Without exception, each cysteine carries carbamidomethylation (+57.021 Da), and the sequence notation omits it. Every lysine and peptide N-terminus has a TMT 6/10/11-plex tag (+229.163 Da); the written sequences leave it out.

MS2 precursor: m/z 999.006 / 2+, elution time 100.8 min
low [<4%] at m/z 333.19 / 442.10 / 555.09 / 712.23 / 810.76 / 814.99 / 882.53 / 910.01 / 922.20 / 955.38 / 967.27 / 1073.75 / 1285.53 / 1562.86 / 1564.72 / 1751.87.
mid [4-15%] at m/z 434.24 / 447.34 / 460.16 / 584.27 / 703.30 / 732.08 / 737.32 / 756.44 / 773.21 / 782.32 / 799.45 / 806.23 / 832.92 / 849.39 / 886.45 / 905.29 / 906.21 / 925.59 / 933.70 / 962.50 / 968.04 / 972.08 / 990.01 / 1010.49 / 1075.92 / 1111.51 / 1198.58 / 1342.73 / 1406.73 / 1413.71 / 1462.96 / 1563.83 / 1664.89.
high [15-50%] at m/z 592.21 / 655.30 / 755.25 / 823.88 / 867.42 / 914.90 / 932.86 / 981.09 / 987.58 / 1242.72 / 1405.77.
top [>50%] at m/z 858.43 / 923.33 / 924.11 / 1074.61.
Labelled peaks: 333.19 = y_3, 434.24 = y_4, 592.21 = y_6, 755.25 = y_7, 923.33 = y_9, 1010.49 = y_10, 1111.51 = y_11, 1198.58 = y_12, 1285.53 = y_13, 1342.73 = y_14, 1413.71 = y_15, 584.27 = b_4, 655.30 = b_5, 799.45 = b_7, 886.45 = b_8, 987.58 = b_9, 1074.61 = b_10, 1242.72 = b_12, 1405.77 = b_13, 1462.96 = b_14, 1563.83 = b_15, 1664.89 = b_16, 1751.87 = b_17, 737.32 = y_7-H2O, 858.43 = a_8, 990.01 = parent-H2O 2+, 756.44 = y_7 isotope, 1406.73 = b_13 isotope, 1564.72 = b_15 isotope
Peptide: GPSLAGSSTSPAYGTTSLN
Confidence: secure, 99%
Runners-up: -
Modifications: only the fixed ones | Formula: C82[13C]4H138N21[15N]O32 | Intensity explained: 55% | Protein: Niemann-Pick type protein 1B (PAPYR_1949, A0ABQ8UVJ2) | Protein positions: 1283-1301 | Taxon: Paratrimastix pyriformis | Observed mass: 1995.997 Da | Peptide ends: one end was not made by the enzyme | Order taken from the database: G1-L4, P11-A12, L18-N19

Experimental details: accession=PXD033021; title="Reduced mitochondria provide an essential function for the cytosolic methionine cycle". The sample under study is from Paratrimastix pyriformis. Recorded for this sample: material: cells; tmt channels: differential centrifugation subcellular fractions (LOPIT). Protease for the digest: trypsin. How were the spectra acquired? On Orbitrap Fusion, using CID. MS2 resolution: low (0.5 m/z tolerance).